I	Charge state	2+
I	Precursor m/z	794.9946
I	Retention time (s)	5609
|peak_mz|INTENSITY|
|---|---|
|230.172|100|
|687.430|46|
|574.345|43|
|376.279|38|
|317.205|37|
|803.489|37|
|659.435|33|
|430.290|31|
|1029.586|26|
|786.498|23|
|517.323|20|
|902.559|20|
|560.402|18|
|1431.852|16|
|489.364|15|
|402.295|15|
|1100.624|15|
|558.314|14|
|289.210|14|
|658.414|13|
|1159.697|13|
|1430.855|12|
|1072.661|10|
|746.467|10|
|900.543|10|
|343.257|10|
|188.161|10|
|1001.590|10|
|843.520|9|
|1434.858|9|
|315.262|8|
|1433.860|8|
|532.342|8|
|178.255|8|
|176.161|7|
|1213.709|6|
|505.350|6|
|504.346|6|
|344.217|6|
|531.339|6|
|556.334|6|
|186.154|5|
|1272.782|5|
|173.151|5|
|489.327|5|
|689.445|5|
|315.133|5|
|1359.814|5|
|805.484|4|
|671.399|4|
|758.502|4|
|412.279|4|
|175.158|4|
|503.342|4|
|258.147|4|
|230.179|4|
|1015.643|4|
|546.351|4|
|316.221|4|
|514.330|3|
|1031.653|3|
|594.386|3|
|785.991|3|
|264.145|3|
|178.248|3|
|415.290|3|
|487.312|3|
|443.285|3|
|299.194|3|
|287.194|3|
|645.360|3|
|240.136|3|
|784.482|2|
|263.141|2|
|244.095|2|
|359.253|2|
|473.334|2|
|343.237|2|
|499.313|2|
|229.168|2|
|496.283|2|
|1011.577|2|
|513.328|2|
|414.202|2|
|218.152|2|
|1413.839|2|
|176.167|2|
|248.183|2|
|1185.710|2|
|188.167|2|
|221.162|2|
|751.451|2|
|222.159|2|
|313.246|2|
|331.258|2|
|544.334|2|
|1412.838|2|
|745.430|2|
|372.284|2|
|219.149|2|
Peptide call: [+229.1629]-SLSGLVGGEALK[+229.1629] - 99%
Chemical formula: C65[13C]8H127N15[15N]2O21 | Monoisotopic mass: 1587.9602 Da | Share of listed intensity explained: 72% | Bond coverage: 11 of 11 | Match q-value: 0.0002 | Organism: Desulfitobacterium hafniense | Stretches of unproven order: none
Peak annotations: 230.172 is cleaved tag, 240.136 is int LSG-H2O, 244.095 is int GGE, 258.147 is int LSG, 289.210 is a1, 315.133 is int GGEA, 317.205 is b1, 359.253 is y1-NH3, 376.279 is y1, 402.295 is a2, 412.279 is b2-H2O, 430.290 is b2, 489.327 is a3, 489.364 is y2, 499.313 is b3-H2O, 517.323 is b3, 546.351 is a4, 556.334 is b4-H2O, 560.402 is y3, 574.345 is b4, 659.435 is a5, 687.430 is b5, 689.445 is y4, 746.467 is y5, 758.502 is a6, 785.991 is prec-H2O++, 786.498 is b6, 803.489 is y6, 843.520 is b7, 900.543 is b8, 902.559 is y7, 1001.590 is a9, 1011.577 is b9-H2O, 1015.643 is y8, 1029.586 is b9, 1072.661 is y9, 1100.624 is b10, 1159.697 is y10, 1185.710 is a11, 1213.709 is b11, 1272.782 is y11

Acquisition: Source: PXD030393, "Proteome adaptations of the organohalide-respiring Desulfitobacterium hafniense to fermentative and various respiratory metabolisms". Sampled organism(s): Desulfitobacterium hafniense DCB-2. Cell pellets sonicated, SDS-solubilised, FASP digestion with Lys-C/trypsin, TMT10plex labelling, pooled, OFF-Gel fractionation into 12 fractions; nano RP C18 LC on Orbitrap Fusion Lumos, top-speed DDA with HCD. Recorded for this sample: strain: DCB-2; material: cells; extract: OFF-Gel peptide fraction; fraction: 07. Enzyme used for proteolysis: trypsin. Spectra from Orbitrap Fusion Lumos, fragmentation method HCD.